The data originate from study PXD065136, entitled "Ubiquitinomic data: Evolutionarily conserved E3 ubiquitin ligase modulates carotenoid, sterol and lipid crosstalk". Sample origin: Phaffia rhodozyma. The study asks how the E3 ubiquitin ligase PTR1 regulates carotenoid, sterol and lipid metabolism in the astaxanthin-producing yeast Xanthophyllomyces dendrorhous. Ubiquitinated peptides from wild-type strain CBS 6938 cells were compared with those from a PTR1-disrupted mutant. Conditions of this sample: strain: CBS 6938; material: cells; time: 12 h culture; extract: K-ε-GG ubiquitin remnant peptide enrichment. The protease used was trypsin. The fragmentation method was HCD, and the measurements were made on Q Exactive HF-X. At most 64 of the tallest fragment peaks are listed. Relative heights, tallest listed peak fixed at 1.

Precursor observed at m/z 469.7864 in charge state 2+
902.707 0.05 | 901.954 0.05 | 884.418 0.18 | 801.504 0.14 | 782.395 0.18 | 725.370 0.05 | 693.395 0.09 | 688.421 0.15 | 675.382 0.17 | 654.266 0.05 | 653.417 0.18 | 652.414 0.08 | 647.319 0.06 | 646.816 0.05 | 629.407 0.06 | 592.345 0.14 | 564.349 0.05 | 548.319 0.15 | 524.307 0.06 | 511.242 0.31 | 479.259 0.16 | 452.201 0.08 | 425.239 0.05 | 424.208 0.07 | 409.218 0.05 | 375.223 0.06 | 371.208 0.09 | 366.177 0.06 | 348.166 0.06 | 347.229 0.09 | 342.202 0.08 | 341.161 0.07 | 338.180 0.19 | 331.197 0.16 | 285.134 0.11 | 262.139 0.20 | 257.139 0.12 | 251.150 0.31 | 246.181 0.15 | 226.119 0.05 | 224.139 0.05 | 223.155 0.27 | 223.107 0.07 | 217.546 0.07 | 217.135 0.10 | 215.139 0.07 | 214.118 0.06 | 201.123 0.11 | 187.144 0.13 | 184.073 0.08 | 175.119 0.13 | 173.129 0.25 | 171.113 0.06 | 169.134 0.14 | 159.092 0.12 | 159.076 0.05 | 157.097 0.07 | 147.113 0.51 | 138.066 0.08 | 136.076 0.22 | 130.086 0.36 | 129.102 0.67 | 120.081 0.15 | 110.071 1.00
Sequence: HLDLLTVK, very high, 99%
Bonds covered: 7 of 7
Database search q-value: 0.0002
Taxon: Phaffia rhodozyma
Order not fixed by the main ion series: none
Explained peaks:
| m/z | ion |
|---|---|
| 110.071 | immonium H |
| 129.102 | y1-H2O |
| 130.086 | y1-NH3 |
| 147.113 | y1 |
| 173.129 | int TV-CO |
| 187.144 | int LT-CO |
| 201.123 | int TV |
| 215.139 | int LT |
| 223.155 | a2 |
| 246.181 | y2 |
| 251.150 | b2 |
| 338.180 | a3 |
| 342.202 | int LDL |
| 347.229 | y3 |
| 348.166 | b3-H2O |
| 366.177 | b3 |
| 479.259 | b4 |
| 564.349 | a5 |
| 592.345 | b5 |
| 675.382 | b6-H2O |
| 688.421 | y6 |
| 693.395 | b6 |
| 801.504 | y7 |